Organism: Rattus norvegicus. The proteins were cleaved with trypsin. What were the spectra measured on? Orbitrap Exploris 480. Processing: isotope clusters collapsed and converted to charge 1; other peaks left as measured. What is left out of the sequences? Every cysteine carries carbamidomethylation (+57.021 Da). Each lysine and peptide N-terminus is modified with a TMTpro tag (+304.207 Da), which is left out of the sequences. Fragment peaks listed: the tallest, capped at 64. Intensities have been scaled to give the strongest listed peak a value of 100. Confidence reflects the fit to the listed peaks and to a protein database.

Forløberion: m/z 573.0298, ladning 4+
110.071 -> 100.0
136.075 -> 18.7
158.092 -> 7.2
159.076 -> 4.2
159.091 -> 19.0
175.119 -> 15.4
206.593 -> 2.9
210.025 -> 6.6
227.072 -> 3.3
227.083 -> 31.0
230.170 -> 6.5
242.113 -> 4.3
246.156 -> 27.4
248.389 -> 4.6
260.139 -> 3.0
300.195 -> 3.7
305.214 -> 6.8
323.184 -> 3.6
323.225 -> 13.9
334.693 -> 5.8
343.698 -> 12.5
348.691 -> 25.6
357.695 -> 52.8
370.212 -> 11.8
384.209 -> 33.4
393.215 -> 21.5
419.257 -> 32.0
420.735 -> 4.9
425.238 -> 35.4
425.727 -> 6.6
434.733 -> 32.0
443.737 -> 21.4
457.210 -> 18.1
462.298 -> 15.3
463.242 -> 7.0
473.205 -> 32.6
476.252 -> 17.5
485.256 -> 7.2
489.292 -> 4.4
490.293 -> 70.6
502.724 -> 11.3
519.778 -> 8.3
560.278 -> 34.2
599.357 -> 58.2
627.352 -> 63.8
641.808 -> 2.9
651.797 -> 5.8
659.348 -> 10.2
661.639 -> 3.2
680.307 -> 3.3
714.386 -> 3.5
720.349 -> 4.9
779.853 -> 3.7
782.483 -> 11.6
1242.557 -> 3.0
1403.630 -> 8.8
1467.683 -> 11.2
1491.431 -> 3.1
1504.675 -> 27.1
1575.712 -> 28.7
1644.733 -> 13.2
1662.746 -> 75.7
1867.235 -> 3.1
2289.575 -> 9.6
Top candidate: no peptide assigned
Neutral mass: 2288.090 Da